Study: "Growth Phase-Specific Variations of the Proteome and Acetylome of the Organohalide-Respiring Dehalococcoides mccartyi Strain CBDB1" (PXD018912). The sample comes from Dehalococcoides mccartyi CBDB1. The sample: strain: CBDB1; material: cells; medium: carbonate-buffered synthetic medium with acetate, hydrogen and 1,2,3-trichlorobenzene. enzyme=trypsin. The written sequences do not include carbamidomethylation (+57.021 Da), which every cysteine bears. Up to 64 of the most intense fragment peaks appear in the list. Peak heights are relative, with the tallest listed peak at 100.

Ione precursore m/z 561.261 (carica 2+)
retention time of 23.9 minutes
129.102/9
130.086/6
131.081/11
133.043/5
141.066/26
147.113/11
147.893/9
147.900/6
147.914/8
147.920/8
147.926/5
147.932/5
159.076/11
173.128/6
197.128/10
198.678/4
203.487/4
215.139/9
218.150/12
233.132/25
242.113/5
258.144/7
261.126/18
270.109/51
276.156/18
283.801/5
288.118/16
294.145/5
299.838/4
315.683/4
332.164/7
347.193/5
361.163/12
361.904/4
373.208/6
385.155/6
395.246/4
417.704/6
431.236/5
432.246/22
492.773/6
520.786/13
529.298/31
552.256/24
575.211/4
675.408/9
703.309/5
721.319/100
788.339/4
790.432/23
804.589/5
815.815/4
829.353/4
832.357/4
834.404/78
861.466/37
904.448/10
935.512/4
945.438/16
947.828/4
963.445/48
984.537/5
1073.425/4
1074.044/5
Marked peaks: 147.113 = y1+, 276.156 = y2+, 432.246 = y4+, 721.319 = y6+, 361.163 = y6++, 834.404 = y7+, 417.704 = y7++, 963.445 = y8+, 159.076 = b2+, 288.118 = b3+, 129.102 = y1-H2O+, 130.086 = y1-NH3+, 258.144 = y2-H2O+, 703.309 = y6-H2O+, 945.438 = y8-H2O+, 141.066 = b2-H2O+, 270.109 = b3-H2O+, 131.081 = a2+, 552.256 = parent-H2O++, 133.043 = immonium C(cam)
Sequence: GTEICEGVEK
Match probability: 0.99
Mods: only the fixed ones; Theoretical neutral mass: 1120.5070 Da; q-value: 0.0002